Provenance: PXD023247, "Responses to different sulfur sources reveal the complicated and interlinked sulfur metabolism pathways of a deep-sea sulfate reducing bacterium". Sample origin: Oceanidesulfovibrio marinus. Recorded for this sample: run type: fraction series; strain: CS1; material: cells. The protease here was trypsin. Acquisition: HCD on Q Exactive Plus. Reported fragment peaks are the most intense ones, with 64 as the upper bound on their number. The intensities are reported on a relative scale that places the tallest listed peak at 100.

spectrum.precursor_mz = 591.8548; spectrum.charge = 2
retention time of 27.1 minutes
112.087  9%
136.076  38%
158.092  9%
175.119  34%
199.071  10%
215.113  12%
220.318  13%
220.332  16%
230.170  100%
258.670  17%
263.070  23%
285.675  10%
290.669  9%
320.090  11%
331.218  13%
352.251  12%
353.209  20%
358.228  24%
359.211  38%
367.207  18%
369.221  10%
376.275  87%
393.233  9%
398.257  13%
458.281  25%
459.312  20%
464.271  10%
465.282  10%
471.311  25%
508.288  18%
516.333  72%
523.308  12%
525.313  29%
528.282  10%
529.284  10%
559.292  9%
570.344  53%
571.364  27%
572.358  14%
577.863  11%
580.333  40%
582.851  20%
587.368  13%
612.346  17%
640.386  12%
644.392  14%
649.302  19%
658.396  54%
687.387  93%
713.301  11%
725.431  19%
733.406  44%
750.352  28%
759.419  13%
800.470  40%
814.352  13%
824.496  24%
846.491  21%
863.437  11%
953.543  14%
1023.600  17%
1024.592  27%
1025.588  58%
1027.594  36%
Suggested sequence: [+229.1629]-EVLSPPVGR - 0.99
Modified residues: a TMT 6/10/11-plex tag on the N-terminus
Monoisotopic mass: 1181.6971 Da
Taxon: Oceanidesulfovibrio marinus
Termini: one end was not made by the enzyme
Order taken from the database: P5-G8
Identified fragments:
R-NH3 immonium: 112.09
y1-NH3: 158.09
y1: 175.12
y2-NH3: 215.11
tag ion: 230.17
a1: 331.22
b1: 359.21
b2: 458.28
y5-NH3: 508.29
y5: 525.31
b3: 571.36
parent-H2O++: 582.85
y6: 612.35
b4-H2O: 640.39
b4: 658.40
y7: 725.43
y8: 824.50